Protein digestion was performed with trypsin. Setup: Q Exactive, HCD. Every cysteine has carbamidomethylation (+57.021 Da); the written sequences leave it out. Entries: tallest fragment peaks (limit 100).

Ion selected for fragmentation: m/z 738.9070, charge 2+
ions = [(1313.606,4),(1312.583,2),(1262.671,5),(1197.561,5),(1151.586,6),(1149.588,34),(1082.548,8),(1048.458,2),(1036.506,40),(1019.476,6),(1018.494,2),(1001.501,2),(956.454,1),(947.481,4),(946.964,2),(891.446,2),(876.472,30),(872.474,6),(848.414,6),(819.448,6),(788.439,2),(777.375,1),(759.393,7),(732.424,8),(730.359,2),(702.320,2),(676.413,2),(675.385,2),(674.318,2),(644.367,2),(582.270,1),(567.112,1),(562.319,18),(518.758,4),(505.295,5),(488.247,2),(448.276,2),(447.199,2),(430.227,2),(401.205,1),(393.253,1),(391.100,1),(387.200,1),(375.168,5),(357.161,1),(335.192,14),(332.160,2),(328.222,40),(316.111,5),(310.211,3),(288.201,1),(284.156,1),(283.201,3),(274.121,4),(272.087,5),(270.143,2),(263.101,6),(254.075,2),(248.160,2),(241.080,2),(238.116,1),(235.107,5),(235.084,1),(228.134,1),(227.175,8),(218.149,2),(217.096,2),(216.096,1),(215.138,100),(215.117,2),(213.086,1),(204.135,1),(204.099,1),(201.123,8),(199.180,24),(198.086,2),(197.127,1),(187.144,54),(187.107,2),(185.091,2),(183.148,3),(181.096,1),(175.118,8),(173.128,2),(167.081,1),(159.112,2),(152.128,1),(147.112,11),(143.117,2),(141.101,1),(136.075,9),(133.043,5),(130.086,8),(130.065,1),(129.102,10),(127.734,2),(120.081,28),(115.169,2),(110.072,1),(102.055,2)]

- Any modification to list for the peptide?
  None.

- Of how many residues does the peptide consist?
  Residues: 15.

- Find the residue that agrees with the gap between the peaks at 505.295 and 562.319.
  With a residue mass of 57.021, glycine (G) matches the gap of 57.024.

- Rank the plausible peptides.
  TLIICGSGLGGISTK
Confidence: 99%

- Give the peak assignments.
  b2 215.14; a2 187.14; b3 328.22; y11 1036.51; y12 1149.59; y10 876.47; internal LI-CO 199.18; y6 562.32; y3 335.19; y1 147.11; y1-H2O 129.10; internal IS 201.12; y8 732.42; y1-NH3 130.09; internal LI 227.18; y9 819.45; y11-NH3 1019.48; y5 505.30; y13 1262.67; imm C(cam) 133.04; y11(2+) 518.76; internal IC 274.12; b3-H2O 310.21; internal IS-CO 173.13; y10-NH3(2+) 430.23; y2 248.16; y4 448.28; y11-H2O 1018.49; internal GLG 228.13; b2-H2O 197.13

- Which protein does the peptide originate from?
  Purine nucleoside phosphorylase (PNP1, Q05788), residues 40 to 54.